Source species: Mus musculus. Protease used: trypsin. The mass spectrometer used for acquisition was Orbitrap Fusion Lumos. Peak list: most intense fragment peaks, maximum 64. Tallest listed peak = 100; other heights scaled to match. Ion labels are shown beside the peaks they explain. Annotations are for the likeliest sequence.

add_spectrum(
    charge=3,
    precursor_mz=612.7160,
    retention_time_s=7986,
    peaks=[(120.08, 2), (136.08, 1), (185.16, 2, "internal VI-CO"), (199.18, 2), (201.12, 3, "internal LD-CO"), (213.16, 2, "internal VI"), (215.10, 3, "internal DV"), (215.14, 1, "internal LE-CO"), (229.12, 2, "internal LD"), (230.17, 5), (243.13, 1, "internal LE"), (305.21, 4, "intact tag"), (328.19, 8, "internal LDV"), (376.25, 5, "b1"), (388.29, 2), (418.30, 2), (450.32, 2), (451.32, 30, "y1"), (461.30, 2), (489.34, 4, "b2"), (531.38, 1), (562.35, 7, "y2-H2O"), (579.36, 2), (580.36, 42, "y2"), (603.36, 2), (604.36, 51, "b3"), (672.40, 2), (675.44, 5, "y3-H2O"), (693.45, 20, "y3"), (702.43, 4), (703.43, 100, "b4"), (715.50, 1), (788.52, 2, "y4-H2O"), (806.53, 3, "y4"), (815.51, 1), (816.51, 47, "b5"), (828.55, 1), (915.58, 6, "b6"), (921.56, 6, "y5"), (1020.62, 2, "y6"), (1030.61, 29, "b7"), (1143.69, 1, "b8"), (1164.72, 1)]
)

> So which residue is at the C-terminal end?
The residue is lysine (K).

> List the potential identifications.
(tmtpro)-ALDVIVDLLEK(tmtpro) (very high)

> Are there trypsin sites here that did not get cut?
There are none.

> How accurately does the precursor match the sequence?
The calculated m/z comes out at 612.7161, for an error of -0.2 ppm.